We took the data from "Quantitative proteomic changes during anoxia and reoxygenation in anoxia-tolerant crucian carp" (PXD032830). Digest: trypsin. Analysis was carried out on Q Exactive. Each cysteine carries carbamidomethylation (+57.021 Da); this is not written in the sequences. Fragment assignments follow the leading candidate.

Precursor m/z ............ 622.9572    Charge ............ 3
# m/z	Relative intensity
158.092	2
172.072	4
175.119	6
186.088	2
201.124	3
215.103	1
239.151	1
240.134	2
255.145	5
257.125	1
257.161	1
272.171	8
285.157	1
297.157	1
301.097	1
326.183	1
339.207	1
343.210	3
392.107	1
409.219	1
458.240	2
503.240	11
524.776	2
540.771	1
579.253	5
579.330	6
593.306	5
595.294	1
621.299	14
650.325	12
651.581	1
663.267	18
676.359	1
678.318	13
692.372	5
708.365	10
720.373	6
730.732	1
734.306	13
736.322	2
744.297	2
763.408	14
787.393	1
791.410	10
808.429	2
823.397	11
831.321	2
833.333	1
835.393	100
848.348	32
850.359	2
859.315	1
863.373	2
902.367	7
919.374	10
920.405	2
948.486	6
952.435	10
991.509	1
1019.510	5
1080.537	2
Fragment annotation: 175.119 y1 | 272.171 y2 | 343.210 y3 | 503.240 y4 | 663.267 y5 | 734.306 y6 | 848.348 y7 | 919.374 y8 | 458.240 b4 | 621.299 b5 | 720.373 b6 | 835.393 b7 | 948.486 b8 | 1019.510 b9 | 158.092 y1-NH3 | 255.145 y2-NH3 | 326.183 y3-NH3 | 831.321 y7-NH3 | 902.367 y8-NH3 | 239.151 b2-NH3 | 593.306 a5 | 692.372 a6 | 186.088 internal AN | 215.103 internal VD | 257.125 internal ANA | 392.107 internal ACC
Candidate: VRDSYVDIANACCAPR - confident
Modified residues: only the fixed ones
Chemical formula: C76H123N25O26S2
Monoisotopic mass: 1865.8513 Da
Precursor mass error: -0.8 ppm
Measured neutral mass: 1865.850 Da
Stretches of unproven order: V1-S4